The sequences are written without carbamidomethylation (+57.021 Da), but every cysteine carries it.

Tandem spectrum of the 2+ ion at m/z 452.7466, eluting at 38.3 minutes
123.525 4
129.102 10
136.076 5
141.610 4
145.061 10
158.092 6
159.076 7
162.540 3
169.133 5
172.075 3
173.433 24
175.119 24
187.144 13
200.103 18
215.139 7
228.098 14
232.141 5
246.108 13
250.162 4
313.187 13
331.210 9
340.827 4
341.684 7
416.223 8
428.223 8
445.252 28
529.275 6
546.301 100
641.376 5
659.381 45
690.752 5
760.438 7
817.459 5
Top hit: SASLDGAKR (confidence 99%)
Calculated monoisotopic mass: 903.4774 Da
Precursor error: +1.4 ppm
Intensity explained: 52%
Protein: Dual specificity protein phosphatase 1 (Dusp1, P28563)
Residues: 90-98
Species: Mus musculus
Order not shown by the fragments: D5-K8
What each peak is:
m/z 546.301: y5
m/z 659.381: y6
m/z 175.119: y1
m/z 228.098: b3-H2O
m/z 246.108: b3
m/z 159.076: b2
m/z 529.275: y5-NH3
m/z 158.092: y1-NH3
m/z 817.459: y8
m/z 641.376: y6-H2O

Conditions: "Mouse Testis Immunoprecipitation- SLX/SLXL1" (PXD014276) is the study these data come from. Organism(s): Mus musculus. Sample conditions: material: testis lysate; treatment: SLX/SLXL1 antibody immunoprecipitation. Protein cleavage by trypsin. The fragmentation method was HCD.